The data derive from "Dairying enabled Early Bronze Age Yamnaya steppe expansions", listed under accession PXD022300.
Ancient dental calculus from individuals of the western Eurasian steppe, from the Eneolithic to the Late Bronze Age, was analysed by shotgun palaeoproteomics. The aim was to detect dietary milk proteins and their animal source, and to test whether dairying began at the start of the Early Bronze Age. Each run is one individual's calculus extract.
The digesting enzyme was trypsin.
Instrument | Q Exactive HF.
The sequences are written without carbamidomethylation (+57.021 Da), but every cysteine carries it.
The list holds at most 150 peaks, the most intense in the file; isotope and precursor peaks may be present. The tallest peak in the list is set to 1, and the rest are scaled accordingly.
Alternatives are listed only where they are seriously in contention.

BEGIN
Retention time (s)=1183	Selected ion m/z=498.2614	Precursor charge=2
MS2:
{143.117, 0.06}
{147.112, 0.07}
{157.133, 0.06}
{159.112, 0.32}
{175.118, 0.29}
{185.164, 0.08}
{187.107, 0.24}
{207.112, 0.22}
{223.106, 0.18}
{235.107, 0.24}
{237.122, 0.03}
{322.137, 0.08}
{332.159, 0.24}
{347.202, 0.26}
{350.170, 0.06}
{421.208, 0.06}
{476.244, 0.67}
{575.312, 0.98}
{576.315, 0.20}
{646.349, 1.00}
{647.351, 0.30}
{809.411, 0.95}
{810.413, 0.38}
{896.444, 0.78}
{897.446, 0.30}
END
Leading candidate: VSYAVEATR, 0.99
Modified residues: none
Formula: C43H70N12O15
Monoisotopic mass: 994.5084 Da
Mass error: -0.1 ppm
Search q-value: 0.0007
Neutral mass: 994.508 Da
Order taken from the database: A7-T8
Peak identities: [(646.349, "y6"), (575.312, "y5"), (809.411, "y7"), (896.444, "y8"), (476.244, "y4"), (810.413, "y7 M+1"), (159.112, "a2"), (647.351, "y6 M+1"), (897.446, "y8 M+1"), (175.118, "y1"), (347.202, "y3"), (235.107, "YA internal"), (187.107, "b2"), (332.159, "b3-H2O"), (207.112, "YA-CO internal"), (576.315, "y5 M+1"), (322.137, "SYA internal"), (421.208, "b4"), (350.170, "b3")]